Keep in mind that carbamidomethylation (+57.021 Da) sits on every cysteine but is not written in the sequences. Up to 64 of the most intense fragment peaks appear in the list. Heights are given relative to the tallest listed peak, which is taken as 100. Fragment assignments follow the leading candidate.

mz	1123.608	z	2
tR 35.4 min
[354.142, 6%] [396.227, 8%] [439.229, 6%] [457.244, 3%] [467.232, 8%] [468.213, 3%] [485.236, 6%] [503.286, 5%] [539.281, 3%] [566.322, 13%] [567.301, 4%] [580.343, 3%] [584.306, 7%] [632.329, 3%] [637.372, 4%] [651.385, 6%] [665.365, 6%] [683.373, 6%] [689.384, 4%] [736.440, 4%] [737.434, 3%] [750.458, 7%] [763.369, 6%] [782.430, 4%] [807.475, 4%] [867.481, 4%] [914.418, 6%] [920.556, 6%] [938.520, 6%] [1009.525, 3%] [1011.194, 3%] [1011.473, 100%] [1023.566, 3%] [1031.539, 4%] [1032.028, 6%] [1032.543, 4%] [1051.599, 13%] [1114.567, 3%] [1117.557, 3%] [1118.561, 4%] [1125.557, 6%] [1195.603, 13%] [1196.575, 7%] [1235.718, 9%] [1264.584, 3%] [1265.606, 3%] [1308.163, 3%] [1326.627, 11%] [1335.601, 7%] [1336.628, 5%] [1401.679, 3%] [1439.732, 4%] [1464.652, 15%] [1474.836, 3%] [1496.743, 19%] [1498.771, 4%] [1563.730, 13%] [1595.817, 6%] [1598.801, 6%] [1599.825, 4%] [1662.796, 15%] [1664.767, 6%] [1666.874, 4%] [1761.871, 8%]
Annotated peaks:
y8: 914.418
y9: 1011.473
y11: 1195.603
y12: 1326.627
y13: 1439.732
y14: 1496.743
y15: 1595.817
y16: 1666.874
y20(2+): 1031.539
b6: 580.343
b7: 651.385
b8: 750.458
b9: 807.475
b10: 920.556
b11: 1051.599
b13: 1235.718
int PGLQ: 396.227
Possible identities:
1. ALPGLQAVGLMALPPPTEDEAR - 90%
Mods: none
Backbone bonds with an ion: 9 of 21
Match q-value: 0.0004
Protein: Pyridoxal phosphate homeostasis protein (MXAN_2641, Q1D913)
Observed mass: 2245.201 Da
Order not fixed by the main ion series: A1-L2, P3-Q6, A12-L13, P15-R22

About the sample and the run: Species sampled: Myxococcus xanthus. Recorded for this sample: material: cells; treatment: biotin 100 µM and cephalexin 35 µg/ml; time: 4 h; medium: 1% CTT liquid medium; extract: streptavidin enrichment of biotinylated proteins, on-bead tryptic digest. Proteolysis was carried out with trypsin. Spectra from Orbitrap Exploris 480, fragmentation method HCD.